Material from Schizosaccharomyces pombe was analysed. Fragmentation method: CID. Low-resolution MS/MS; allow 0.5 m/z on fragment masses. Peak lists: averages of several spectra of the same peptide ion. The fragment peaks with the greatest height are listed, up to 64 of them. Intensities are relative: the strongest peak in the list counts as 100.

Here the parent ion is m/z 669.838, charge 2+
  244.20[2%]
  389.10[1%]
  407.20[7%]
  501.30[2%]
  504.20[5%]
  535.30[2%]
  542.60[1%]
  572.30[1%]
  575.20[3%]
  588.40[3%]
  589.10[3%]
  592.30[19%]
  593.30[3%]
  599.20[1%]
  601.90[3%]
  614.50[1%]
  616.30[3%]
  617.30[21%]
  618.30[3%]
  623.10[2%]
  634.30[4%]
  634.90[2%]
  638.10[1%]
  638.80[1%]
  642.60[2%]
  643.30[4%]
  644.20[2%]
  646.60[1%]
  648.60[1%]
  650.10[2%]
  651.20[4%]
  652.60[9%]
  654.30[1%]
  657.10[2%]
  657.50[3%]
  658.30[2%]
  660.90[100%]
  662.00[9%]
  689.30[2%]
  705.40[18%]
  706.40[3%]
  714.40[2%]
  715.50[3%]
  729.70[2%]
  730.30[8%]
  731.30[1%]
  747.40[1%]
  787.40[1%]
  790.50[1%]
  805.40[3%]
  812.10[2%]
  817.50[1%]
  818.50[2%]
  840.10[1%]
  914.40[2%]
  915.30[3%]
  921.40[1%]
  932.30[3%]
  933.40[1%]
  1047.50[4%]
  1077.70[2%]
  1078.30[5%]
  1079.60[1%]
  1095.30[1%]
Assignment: QYDNILGQYPK
Confidence: almost certain, 99%
Other candidates: -
Modifications: none
Monoisotopic mass: 1337.6616 Da
Bonds covered: 5 of 10
Organism: Schizosaccharomyces pombe
Order not shown by the fragments: Q1-Y2, D3-I5, G7-Q8, P10-K11
Peak identities: y2 = 244.20, b4-NH3 = 504.20, y5-NH3 = 575.20, y5 = 592.30, y5 isotope = 593.30, b5-H2O = 616.30, b5-NH3 = 617.30, b5-NH3 isotope = 618.30, b5 = 634.30, prec-H2O++ = 660.90, y6 = 705.40, y6 isotope = 706.40, b6-NH3 = 730.30, b6-NH3 isotope = 731.30, b8 = 932.30, b8 isotope = 933.40, y9 = 1047.50